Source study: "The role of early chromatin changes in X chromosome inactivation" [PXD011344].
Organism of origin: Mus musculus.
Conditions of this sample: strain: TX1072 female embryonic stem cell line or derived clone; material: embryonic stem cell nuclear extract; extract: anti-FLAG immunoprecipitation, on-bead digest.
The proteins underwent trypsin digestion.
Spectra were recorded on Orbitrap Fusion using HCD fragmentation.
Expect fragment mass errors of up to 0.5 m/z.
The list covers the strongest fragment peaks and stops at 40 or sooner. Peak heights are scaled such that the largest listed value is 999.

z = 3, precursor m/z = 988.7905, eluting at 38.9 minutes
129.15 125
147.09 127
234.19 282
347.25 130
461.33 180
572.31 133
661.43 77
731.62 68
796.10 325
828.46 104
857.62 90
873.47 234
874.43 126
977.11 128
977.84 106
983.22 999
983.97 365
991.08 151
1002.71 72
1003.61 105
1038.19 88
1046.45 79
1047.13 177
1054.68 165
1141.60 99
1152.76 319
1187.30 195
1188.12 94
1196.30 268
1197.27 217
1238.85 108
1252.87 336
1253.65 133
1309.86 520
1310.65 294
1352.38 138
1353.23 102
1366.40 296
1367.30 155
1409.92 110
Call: NVRSDVSDQEEDEESERCPVSINLSK
Confidence: 90%
Mods: none
Elemental formula: C118H194N36O51S
Calculated monoisotopic mass: 2963.3414 Da
Precursor error: +2.8 ppm
Share of listed intensity explained: 52%
Bonds covered: 12 of 25
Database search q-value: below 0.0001
Source protein: Pericentriolar material 1 protein (Pcm1, Q9R0L6)
Protein's organism: Mus musculus
Precursor neutral mass: 2963.350 Da
Order not fixed by the main ion series: N1-D5, V6-D8, Q9-D12, E14-R17, P19-V20
Fragment ions:
129.15 125 y1-H2O
147.09 127 y1
234.19 282 y2
347.25 130 y3
461.33 180 y4
572.31 133 b5
661.43 77 y6
731.62 68 y13++
796.10 325 y14++
828.46 104 ?
857.62 90 y8
873.47 234 b8
874.43 126 b8 isotope
977.11 128 ?
977.84 106 ?
983.22 999 ?
983.97 365 ?
991.08 151 ?
1002.71 72 b17++
1003.61 105 ?
1038.19 88 ?
1046.45 79 y18++
1047.13 177 ?
1054.68 165 b18++
1141.60 99 ?
1152.76 319 b20++
1187.30 195 ?
1188.12 94 ?
1196.30 268 b21++
1197.27 217 ?
1238.85 108 ?
1252.87 336 b22++
1253.65 133 ?
1309.86 520 b23++
1310.65 294 ?
1352.38 138 ?
1353.23 102 ?
1366.40 296 b24++
1367.30 155 ?
1409.92 110 b25++